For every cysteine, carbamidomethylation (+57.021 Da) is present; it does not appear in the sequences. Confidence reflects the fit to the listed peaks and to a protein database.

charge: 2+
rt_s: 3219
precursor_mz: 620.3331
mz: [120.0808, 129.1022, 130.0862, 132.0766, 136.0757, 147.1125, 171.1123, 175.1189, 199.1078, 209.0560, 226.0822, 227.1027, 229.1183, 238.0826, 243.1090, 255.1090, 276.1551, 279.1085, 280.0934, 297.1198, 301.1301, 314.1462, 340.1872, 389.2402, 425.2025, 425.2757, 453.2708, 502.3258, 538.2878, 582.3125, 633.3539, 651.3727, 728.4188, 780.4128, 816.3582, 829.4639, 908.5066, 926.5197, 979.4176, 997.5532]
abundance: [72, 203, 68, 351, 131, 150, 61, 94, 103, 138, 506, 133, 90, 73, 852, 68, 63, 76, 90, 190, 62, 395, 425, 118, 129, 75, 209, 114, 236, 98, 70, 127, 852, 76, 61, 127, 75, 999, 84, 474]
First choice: NQAPTPELIEK
Reliability: 99%
Competing matches: none
PTMs: none; Elemental formula: C54H90N14O19; Matched intensity: 81%; Backbone bonds with an ion: 8 of 10
Ion assignments:
y1-H2O 129.10
y1-NH3 130.09
y1 147.11
int. PT-CO 171.11
int. PT 199.11
b2-NH3 226.08
int. PE 227.10
b2 243.11
y2 276.16
b3-NH3 297.12
b3 314.15
int. PEL 340.19
y3 389.24
int. PTPE 425.20
int. PELI 453.27
y4 502.33
int. PTPEL 538.29
int. PELIE 582.31
int. PTPELI 651.37
y6 728.42
y7 829.46
y8-H2O 908.51
y8 926.52
y9 997.55

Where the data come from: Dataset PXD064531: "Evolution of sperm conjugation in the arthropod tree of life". Sample conditions: organism: Cuerna striata; material: spermatostyles (pooled from several males); extract: SDS-PAGE gel slice, in-gel tryptic digest; fraction: gel slice 3. enzyme=trypsin. Measurements were performed with Orbitrap Fusion Lumos as the instrument.